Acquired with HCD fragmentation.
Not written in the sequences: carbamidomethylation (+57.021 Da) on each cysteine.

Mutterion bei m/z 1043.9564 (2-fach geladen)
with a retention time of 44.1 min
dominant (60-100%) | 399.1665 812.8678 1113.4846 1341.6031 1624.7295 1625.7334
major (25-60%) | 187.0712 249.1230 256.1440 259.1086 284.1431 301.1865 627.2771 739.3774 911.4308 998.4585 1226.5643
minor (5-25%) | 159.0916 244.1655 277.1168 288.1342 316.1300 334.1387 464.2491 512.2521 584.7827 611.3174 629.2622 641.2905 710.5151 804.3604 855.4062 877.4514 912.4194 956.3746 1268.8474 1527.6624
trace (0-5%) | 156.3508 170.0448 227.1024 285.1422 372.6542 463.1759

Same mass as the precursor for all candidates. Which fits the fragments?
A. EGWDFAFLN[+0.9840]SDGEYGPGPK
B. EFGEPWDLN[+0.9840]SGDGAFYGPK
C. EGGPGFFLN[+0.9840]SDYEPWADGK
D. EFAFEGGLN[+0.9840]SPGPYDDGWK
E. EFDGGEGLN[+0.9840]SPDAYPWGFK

B
Matching b and y ions: 3 for A, 16 for B, 1 for C, 1 for D and 1 for E.

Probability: 99%
Identified fragments: 159.09: imm W | 187.07: int(GE) | 227.10: int(EP) | 244.17: y2 | 249.12: a2 | 259.11: b2-18 | 277.12: b2 | 301.19: y3 | 316.13: b3-18 | 334.14: b3 | 399.17: int(PWD) | 463.18: b4 | 464.25: y4 | 512.25: int(PWDL) | 611.32: y5 | 627.28: int(PWDLN[+0.9840]) | 739.38: y7 | 804.36: y15-17^2+ | 812.87: y15^2+ | 911.43: y9 | 998.46: y10 | 1113.48: y11 | 1226.56: y12 | 1341.60: y13 | 1527.66: y14 | 1624.73: y15 | 1625.73: y15 isotope